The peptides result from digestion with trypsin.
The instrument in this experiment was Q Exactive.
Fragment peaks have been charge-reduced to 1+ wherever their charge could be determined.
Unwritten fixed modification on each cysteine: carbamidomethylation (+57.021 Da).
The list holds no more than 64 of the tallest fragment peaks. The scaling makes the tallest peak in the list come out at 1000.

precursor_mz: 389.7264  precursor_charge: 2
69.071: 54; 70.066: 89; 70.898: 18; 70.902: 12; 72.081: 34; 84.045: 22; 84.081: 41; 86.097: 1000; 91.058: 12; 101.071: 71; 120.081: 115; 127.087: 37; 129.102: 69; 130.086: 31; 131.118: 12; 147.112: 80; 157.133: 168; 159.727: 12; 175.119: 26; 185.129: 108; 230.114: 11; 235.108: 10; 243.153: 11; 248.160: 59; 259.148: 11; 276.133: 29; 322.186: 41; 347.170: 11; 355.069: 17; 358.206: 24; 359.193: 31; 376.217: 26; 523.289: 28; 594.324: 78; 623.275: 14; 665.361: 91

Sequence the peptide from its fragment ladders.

The precursor m/z of 389.7264 at charge 2+ translates to a neutral mass of 777.438 Da.

Reading from the C-terminal end, the y series starts at water plus a proton (19.018):
y1 147.112: +128.094 = K
y2 248.160: +101.048 = T
y3 376.217: +128.057 = Q
y4 523.289: +147.072 = F
y5 594.324: +71.035 = A
y6 665.361: +71.037 = A
The last y ion falls 113.08 short of MH+, which corresponds to L/I

Matched peptide: IAAFQTK. Calculated mass: 777.438 Da. The mass differences alone cannot distinguish L from I.

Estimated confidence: 0.99
Annotation: 86.097 imm. L/I, 157.133 a2, 120.081 imm. F, 185.129 b2, 665.361 y6, 147.112 y1, 594.324 y5, 101.071 imm. Q, 129.102 y1-H2O, 248.160 y2, 84.081 imm. K-NH3, 130.086 y1-NH3, 359.193 y3-NH3, 276.133 internal FQ, 523.289 y4, 376.217 y3, 358.206 y3-H2O, 84.045 imm. Q-NH3, 230.114 internal QT, 347.170 internal AFQ